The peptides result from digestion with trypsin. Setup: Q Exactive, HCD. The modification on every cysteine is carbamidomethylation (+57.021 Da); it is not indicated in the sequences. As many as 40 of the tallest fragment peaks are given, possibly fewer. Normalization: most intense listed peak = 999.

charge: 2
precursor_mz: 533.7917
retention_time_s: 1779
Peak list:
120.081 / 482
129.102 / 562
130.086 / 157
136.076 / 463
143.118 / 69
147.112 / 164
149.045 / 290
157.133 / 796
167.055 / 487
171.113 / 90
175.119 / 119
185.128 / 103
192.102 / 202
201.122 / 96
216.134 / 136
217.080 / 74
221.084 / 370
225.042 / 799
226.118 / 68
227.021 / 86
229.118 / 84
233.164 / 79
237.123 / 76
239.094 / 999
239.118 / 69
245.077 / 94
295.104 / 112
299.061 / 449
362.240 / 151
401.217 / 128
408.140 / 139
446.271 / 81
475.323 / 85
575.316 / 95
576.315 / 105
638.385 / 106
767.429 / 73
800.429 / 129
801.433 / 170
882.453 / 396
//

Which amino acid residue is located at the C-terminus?
Residue: lysine (K).

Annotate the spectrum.
147.112 is y1 +K, 362.240 is y3 +SK, 475.323 is y4 +L, 638.385 is y5 +Y, 767.429 is y6 +E, 882.453 is y7 +D, 185.128 is b2 +AI, 129.102 is y1-H2O, 130.086 is y1-NH3, 157.133 is a2, 408.140 is internal DEY, 136.076 is immonium Y

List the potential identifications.
AIDEYLSKK
Estimated confidence: firm, 99%

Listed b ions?
b2.

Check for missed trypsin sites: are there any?
1 in total, after K8.

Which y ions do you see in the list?
y1, y3, y4, y5, y6 and y7.